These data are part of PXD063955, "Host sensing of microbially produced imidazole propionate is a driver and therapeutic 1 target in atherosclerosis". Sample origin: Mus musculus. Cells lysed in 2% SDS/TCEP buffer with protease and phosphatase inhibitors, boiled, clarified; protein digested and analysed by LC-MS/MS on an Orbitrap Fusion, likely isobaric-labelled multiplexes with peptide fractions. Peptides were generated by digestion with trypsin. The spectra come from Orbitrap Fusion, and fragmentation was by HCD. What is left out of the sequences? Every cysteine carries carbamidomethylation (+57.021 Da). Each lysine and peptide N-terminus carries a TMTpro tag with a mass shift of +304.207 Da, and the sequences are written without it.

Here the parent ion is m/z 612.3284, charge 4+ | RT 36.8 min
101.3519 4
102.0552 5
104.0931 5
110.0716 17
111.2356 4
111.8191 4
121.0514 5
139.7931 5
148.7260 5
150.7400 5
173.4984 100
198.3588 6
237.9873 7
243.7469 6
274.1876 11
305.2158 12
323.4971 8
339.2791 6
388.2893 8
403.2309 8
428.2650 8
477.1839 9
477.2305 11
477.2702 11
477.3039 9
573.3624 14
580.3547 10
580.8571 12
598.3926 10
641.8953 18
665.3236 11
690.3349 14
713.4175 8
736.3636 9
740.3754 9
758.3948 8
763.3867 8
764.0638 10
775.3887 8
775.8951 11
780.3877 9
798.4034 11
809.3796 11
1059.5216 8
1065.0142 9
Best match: EACANENAHKDFK
Est. probability: 99%
Chemical formula: C87[13C]21H171N23[15N]6O32S
Calculated mass: 2445.2892 Da
Mass error: -1.9 ppm
Protein match: RNA-binding protein FXR1 (Fxr1, Q61584)
Order not shown by the fragments: E1-C3, N5-A8, F12-K13
Peak annotations: imm(E) 102.06; imm(H) 110.07; tag ion 305.22; y5 3+ 428.27; a2 477.30; y4 2+ 573.36; y2 598.39; y5 2+ 641.90; b3 665.32; y3 713.42; b4 736.36